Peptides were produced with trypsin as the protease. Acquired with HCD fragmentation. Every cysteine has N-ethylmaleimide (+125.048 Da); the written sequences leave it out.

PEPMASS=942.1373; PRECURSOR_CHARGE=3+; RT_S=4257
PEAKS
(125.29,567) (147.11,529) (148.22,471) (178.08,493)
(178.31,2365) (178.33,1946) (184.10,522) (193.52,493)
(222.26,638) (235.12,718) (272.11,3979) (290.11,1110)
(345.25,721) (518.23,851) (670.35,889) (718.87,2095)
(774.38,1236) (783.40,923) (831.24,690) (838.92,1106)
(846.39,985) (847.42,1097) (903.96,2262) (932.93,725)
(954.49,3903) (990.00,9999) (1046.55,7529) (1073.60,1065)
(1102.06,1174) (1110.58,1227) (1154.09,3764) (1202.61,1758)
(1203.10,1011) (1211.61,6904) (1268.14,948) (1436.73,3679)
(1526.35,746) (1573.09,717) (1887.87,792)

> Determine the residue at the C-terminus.
It is lysine (K).

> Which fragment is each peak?
| m/z | ion |
|---|---|
| 147.11 | y1 +K |
| 345.25 | y3 +VV |
| 1202.61 | y11 |
| 670.35 | y12++ +H |
| 1436.73 | y13 +P |
| 718.87 | y13++ |
| 783.40 | y14++ +E |
| 847.42 | y15++ +Q |
| 903.96 | y16++ +L |
| 954.49 | y17++ +T |
| 990.00 | y18++ +A |
| 1046.55 | y19++ +L |
| 1110.58 | y20++ +Q |
| 1154.09 | y21++ +S |
| 1211.61 | y22++ +D |
| 1268.14 | y23++ +L |
| 290.11 | b3 +ASM |
| 518.23 | b5 +LD |
| 846.39 | b8 +SQL |
| 774.38 | y14-H2O++ |
| 838.92 | y15-NH3++ |
| 1102.06 | y20-NH3++ |
| 1203.10 | y22-NH3++ |
| 272.11 | b3-H2O |

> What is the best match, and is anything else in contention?
ASMLDSQLATLQEPHETDEVNVAVVK - very strong, 99%

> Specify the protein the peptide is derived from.
gluconokinase (RHTO0S_04e00210g, A0A061AUM4, Rhodotorula toruloides), residues 201 to 226 (shared; other genes: 1).

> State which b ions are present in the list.
b3, b5 and b8.

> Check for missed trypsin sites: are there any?
The peptide contains none.